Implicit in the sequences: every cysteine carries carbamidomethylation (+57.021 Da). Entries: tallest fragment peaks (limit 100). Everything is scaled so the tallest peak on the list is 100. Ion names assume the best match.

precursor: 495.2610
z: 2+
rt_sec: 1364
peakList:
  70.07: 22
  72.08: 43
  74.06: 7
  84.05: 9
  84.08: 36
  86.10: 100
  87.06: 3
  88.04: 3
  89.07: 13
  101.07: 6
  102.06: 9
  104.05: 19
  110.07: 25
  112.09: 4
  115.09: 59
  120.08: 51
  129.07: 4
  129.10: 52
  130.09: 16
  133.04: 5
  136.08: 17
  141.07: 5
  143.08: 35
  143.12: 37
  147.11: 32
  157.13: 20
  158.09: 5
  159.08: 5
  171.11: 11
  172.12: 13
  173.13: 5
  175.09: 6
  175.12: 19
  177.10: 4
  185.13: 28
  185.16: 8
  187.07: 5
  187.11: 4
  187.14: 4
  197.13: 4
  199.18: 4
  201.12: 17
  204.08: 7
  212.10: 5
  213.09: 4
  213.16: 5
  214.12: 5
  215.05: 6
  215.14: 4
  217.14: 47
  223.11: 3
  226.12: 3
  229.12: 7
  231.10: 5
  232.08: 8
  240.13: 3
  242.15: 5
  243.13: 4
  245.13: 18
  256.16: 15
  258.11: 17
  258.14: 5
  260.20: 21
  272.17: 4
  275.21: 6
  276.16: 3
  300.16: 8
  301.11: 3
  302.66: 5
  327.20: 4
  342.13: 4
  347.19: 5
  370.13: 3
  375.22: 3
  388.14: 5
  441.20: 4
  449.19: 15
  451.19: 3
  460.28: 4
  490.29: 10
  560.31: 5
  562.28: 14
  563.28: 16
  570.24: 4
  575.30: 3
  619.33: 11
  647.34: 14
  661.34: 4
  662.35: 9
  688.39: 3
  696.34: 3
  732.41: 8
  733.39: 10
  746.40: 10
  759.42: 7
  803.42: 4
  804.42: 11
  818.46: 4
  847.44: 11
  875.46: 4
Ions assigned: y1 +K 147.11, y2 +L 260.20, y4 +TE 490.29, y5 +E 619.33, y6 +L 732.41, y7 +D 847.44, b2 +AA 143.08, b3 +D 258.11, y1-H2O 129.10, y1-NH3 130.09, a2 115.09, int. ADL 300.16, immonium T 74.06, immonium E-H2O 84.05, immonium K-NH3 84.08, immonium L/I 86.10, immonium D 88.04, immonium E 102.06
Candidate sequences:
  AADLETELK (confidence 99%)
Error: -0.2 ppm
Share of listed intensity explained: 37%
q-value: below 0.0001
Protein match: Pre-mRNA-processing factor 6 (A0A068Y8Y0)
Taxon: Echinococcus multilocularis
Neutral mass: 988.507 Da
Order not shown by the fragments: T6-E7
Further peaks fit a co-eluting peptide: ACALDIAEK, charge 2, m/z 495.75; its peaks: b2 232.08, y2 276.16, y3 347.19, y4 460.28, y5 575.30, y6 688.39, y7 759.42

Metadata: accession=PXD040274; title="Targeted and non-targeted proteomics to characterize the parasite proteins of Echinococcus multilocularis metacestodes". Material from Echinococcus multilocularis was analysed. Conditions of this sample: material: metacestode vesicle tissue; method: nanoLC C18, Q Exactive, data-dependent label-free. Cleaved with trypsin. These are HCD spectra.